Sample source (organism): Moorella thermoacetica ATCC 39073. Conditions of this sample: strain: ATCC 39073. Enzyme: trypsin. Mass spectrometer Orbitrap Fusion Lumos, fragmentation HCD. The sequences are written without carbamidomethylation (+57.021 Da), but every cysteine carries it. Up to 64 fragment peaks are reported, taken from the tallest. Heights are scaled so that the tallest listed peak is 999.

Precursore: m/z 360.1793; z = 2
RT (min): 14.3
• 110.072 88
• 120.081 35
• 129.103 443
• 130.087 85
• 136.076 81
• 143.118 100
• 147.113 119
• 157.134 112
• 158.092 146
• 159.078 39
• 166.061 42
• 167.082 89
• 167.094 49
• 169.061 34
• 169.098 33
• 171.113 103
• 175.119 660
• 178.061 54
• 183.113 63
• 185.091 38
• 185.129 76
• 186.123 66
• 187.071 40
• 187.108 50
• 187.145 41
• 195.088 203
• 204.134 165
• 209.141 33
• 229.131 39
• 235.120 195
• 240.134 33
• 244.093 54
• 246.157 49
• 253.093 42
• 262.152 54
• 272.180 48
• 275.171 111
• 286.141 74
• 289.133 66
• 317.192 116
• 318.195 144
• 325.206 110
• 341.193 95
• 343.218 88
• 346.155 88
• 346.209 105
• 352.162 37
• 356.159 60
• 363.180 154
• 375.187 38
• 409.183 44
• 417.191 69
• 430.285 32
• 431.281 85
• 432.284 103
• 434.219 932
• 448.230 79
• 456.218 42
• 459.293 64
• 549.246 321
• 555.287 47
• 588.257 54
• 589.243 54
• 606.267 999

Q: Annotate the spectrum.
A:
m/z 175.119: y1 +R
m/z 363.180: y3 +GM
m/z 434.219: y4 +A
m/z 549.246: y5 +D
m/z 606.267: y6 +G
m/z 171.113: b2 +LG
m/z 286.141: b3 +D
m/z 158.092: y1-NH3
m/z 289.133: y2-NH3
m/z 346.155: y3-NH3
m/z 417.191: y4-NH3
m/z 588.257: y6-H2O
m/z 589.243: y6-NH3
m/z 143.118: a2
m/z 159.078: int(DA-CO)
m/z 187.071: int(DA)
m/z 244.093: int(GDA)

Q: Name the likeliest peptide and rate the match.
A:
1) LGDAGMR	very strong

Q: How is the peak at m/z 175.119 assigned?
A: m/z 175.119 is labelled y1, which refers to the last residue (R), charge 1+.

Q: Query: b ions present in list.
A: b2 and b3.

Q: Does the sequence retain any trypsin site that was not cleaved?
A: None were missed.

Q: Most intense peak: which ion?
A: m/z 606.267 is labelled y6, which refers to the last 6 residues (GDAGMR), charge 1+.